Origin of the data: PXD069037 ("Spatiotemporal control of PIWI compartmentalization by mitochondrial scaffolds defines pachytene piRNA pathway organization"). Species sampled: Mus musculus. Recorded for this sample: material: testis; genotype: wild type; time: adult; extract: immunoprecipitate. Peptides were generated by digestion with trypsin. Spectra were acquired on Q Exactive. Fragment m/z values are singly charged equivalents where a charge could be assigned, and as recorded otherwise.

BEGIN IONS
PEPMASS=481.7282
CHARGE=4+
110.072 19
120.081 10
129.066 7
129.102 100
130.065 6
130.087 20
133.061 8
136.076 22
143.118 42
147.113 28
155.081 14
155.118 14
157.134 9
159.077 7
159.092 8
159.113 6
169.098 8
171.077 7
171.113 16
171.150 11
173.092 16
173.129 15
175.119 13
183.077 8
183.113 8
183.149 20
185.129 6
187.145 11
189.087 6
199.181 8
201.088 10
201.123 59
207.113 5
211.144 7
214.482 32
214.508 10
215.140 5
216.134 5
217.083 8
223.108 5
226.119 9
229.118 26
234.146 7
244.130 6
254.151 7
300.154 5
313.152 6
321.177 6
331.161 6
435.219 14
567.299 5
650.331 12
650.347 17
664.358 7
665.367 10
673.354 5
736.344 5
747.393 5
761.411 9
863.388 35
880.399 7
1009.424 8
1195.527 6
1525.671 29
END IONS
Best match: VEAVSDKWEDDSKNSSK
How sure: firm
Formula: C80H126N22O33
Bonds covered: 10 of 16
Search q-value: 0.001
Order not fixed by the main ion series: V1-E2, S5-K7, W8-E9, S12-K13
Explained peaks:
147.113 y1
234.146 y2
321.177 y3
435.219 y4
650.347 y6
880.399 y8
1195.527 y10
1525.671 y13
229.118 b2
300.154 b3
129.102 y1-H2O
130.087 y1-NH3
216.134 y2-H2O
736.344 b13-H2O(2+)
201.123 a2
313.152 int SDK-H2O
331.161 int SDK
159.092 Imm-W